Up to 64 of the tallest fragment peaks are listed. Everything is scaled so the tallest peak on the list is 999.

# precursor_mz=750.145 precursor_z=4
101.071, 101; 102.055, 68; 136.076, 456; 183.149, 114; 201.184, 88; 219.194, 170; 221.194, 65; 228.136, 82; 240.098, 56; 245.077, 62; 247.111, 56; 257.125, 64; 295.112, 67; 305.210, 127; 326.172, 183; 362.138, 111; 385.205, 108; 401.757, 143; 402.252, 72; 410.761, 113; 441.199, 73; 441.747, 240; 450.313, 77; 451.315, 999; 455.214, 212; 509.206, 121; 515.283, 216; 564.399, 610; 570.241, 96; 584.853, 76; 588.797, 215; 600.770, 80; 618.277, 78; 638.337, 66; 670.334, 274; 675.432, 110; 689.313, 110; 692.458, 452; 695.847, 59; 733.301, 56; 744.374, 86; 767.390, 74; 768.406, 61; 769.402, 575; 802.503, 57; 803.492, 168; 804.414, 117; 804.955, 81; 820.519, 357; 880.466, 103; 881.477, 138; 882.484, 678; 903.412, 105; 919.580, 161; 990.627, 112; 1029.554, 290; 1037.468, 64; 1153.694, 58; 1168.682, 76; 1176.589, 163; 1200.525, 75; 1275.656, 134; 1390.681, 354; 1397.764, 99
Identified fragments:
m/z 101.071: imm Q
m/z 102.055: imm E
m/z 136.076: imm Y
m/z 245.077: int DE
m/z 257.125: int QQ
m/z 305.210: cleaved tag
m/z 326.172: int DPI
m/z 402.252: y4-17^2
m/z 410.761: y4^2
m/z 441.199: int DPID
m/z 451.315: y1
m/z 455.214: int PIDE
m/z 564.399: y2
m/z 618.277: int PIDEY
m/z 675.432: y3-17
m/z 689.313: int PIDEYA
m/z 692.458: y3
m/z 802.503: y4-18
m/z 803.492: y4-17
m/z 820.519: y4
m/z 919.580: y5
m/z 990.627: y6
m/z 1153.694: y7
m/z 1176.589: b7
m/z 1275.656: b8
m/z 1390.681: b9
m/z 1397.764: y9
ID: [+304.2054]-GYEVLFM[+31.9898]VDPIDEYAVQQLK[+304.2054]
Confidence: fair, 75%
Precursor neutral mass: 2996.551 Da

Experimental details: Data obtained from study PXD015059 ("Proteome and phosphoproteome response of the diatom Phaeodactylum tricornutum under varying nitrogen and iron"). The sample was obtained from Phaeodactylum tricornutum. Sample conditions: material: cells. Proteins were digested with trypsin. Spectra were acquired on LTQ Orbitrap Velos.